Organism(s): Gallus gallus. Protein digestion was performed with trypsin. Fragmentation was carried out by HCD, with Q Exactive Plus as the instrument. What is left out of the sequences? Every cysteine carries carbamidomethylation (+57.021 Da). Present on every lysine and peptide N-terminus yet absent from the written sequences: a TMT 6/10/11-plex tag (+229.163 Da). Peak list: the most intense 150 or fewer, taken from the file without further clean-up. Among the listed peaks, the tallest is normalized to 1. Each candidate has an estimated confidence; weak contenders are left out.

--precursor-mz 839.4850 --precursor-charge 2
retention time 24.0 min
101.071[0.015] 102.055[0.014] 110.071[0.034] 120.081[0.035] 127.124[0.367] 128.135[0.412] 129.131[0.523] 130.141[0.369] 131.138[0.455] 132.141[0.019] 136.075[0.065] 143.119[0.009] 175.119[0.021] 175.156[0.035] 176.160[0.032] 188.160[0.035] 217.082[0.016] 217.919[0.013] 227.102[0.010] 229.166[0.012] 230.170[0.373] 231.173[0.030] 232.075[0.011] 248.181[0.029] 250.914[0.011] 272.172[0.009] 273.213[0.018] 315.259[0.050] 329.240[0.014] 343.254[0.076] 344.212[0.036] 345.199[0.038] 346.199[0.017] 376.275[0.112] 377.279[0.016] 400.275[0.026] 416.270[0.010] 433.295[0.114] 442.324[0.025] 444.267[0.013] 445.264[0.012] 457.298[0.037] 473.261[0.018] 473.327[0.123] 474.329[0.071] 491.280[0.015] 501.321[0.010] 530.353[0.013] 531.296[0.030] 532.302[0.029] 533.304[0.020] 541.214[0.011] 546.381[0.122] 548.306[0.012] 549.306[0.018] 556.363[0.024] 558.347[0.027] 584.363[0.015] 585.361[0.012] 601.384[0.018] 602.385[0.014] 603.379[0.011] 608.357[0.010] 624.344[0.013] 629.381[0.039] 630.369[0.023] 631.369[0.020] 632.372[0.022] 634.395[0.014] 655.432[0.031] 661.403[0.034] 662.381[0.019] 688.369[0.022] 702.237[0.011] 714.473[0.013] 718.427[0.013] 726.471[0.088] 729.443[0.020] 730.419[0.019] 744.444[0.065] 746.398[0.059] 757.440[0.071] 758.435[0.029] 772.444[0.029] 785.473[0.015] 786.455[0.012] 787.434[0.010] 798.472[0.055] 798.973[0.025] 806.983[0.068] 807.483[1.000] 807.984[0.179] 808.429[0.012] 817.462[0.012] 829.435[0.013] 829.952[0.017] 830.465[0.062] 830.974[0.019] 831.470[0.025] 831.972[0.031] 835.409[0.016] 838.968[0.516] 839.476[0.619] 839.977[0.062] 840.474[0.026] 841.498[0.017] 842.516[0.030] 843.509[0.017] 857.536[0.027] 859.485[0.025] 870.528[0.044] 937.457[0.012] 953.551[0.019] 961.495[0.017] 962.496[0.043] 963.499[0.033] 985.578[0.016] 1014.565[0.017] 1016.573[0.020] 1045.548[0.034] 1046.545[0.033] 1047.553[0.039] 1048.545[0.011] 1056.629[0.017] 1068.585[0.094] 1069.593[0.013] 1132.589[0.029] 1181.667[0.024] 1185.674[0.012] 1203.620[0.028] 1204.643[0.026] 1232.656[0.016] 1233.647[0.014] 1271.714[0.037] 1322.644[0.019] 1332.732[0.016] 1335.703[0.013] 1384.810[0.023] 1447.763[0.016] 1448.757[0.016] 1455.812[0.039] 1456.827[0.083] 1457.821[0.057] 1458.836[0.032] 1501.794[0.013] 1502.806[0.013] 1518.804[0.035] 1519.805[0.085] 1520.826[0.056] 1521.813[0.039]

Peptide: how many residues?
Residues: 12.

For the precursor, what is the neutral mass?
In daltons, 1676.955, from (m/z − 1.00728) × 2.

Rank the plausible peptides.
LGGTAQLM(+15.99)DIGK, 0.99

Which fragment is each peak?
- 807.483: prec-CH4SO²⁺
- 129.131: tag reporter
- 131.138: tag reporter
- 128.135: tag reporter
- 230.170: intact tag
- 130.141: tag reporter
- 127.124: tag reporter
- 807.984: prec-CH4SO²⁺+i
- 546.381: y3
- 433.295: y2
- 376.275: y1
- 1068.585: b9-CH4SO
- 343.254: b1
- 757.440: b6
- 744.444: y5-CH4SO
- 830.465: prec-H2O²⁺
- 315.259: a1
- 870.528: b7
- 629.381: b5
- 457.298: b3
- 1271.714: y11-CH4SO
- 661.403: y4
- 231.173: intact tag+i
- 1132.589: b9
- 558.347: b4
- 1204.643: y9-NH3
- 400.275: b2
- 1181.667: b10-CH4SO
- 729.443: a6
- 132.141: tag reporter+i
- 1056.629: y8-CH4SO
- 377.279: y1+i
- 101.071: Imm-Q
- 1335.703: y11
- 530.353: a4
- 1069.593: b9-CH4SO+i
- 808.429: y5
- 416.270: y2-NH3
Probably co-isolated: NFGIGQDIQPK (2+), giving y2 473.327, b2 491.280, b3 548.306, y3 601.384, y4 714.473, b7 961.495